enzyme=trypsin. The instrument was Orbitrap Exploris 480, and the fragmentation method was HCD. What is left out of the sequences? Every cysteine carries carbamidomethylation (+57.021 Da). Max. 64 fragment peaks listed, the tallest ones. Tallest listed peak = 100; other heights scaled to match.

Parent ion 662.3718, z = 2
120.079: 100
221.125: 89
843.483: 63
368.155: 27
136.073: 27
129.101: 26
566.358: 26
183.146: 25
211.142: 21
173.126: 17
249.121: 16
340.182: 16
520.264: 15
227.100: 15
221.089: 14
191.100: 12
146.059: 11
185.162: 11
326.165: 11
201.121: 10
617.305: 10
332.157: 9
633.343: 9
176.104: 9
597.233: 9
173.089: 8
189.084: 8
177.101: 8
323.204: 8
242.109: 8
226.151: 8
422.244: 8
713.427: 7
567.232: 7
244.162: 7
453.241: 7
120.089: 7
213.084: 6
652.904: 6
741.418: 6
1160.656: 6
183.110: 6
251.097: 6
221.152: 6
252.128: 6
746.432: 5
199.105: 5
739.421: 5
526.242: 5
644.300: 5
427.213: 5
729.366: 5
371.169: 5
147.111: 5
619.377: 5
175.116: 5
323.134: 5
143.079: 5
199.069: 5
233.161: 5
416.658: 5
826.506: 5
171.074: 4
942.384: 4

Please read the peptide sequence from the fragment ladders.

Precursor record: m/z 662.3718 | charge 2+ | neutral mass 1322.729 Da.

y series, read from the C-terminus, beginning at water plus a proton (19.018):
y1 147.111: +128.093 = K
y? 520.264: +373.153 = a gap of unknown composition
y? 633.343: +113.079 = L/I
y? 746.432: +113.089 = L/I
y? 843.483: +97.051 = P
y? 1160.656: +317.173 = a gap of unknown composition
MH+ minus the last y ion: 163.08 = Y

The b series is read from the N-terminus and starts from a proton (1.007):
b2 221.089: +220.082 = a gap that fits G + Y (order open)
b3 368.155: +147.066 = F

Between the cleavages of b 221.089 and y 1160.656, by the precursor mass: 57.00 = G
Between the cleavages of b 368.155 and y 843.483, by the precursor mass: 113.11 = L/I

Together the steps give YGFLPLL<373.153>K, with each open stretch written as its mass. I and L are not distinguished.

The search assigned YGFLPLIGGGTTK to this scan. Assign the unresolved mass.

GGGTT weighs 373.160, for the gap of 373.153.
Peptide mass: 1322.723 Da (calculated).

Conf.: confident
Interpreted peaks:
147.11: y1
520.26: y6
633.34: y7
746.43: y8
843.48: y9
422.24: y9++
1160.66: y12
221.09: b2
368.16: b3
129.10: y1-H2O
120.08: imm. F
136.07: imm. Y